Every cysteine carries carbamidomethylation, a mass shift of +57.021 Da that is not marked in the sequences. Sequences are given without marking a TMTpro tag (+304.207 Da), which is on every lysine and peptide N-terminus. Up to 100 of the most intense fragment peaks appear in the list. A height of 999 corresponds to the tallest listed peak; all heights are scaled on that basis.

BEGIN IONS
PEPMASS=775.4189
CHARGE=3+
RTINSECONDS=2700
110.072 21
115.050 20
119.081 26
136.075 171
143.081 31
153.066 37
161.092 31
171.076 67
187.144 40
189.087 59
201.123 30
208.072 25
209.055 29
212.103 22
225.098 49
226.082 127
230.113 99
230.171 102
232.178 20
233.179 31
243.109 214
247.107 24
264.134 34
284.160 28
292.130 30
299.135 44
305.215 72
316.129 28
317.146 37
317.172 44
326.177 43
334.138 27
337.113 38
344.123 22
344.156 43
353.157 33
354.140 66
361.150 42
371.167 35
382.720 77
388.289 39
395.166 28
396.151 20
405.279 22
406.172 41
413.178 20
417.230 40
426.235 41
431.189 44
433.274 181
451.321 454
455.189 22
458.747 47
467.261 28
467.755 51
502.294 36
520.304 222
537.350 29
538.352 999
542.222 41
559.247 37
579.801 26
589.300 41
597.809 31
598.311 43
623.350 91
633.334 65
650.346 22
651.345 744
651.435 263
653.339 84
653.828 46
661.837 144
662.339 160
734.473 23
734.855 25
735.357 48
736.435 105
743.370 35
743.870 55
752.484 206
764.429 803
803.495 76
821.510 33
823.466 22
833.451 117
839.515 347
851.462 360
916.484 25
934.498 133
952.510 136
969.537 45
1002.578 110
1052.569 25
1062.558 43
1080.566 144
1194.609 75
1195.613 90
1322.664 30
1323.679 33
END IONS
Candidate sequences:
  QSMISTQNQYSTLSK 99%
Explained intensity: 75%; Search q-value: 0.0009; Species: Homo sapiens; Residues the ladder does not order: none
Annotation: y2 = 538.352, b4 = 764.429, b3 = 651.345, y1 = 451.321, b5 = 851.462, y5 = 839.515, y3 = 651.435, b2 = 520.304, int QN = 243.109, y4 = 752.484, b1 = 433.274, immonium Y = 136.075, b7 = 1080.566, b6 = 952.510, b6-H2O = 934.498, b5-H2O = 833.451, y6 = 1002.578, a4 = 736.435, int TQ = 230.113, a3 = 623.350, b8 M+1 = 1195.613, b8 = 1194.609, intact tag = 305.215, int ST-H2O = 171.076, b3-H2O = 633.334, int ST = 189.087, int STQ-H2O = 299.135, int STQN = 431.189, b7-H2O = 1062.558, int TQN = 344.156, int NQY = 406.172, int STQ = 317.146, b2-H2O = 502.294, int QNQ = 371.167, int QY-CO = 264.134, b9 M+1 = 1323.679, y5-H2O = 821.510, int ST-CO = 161.092, int QY = 292.130, b9 = 1322.664, int IS = 201.123, a7 = 1052.569, y4-H2O = 734.473, a5 = 823.466, a1 = 405.279, int TQ-H2O = 212.103

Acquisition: organism=Homo sapiens. Recorded for this sample: material: cells. The peptides come from proteins digested with trypsin. Note that fragmentation was by HCD.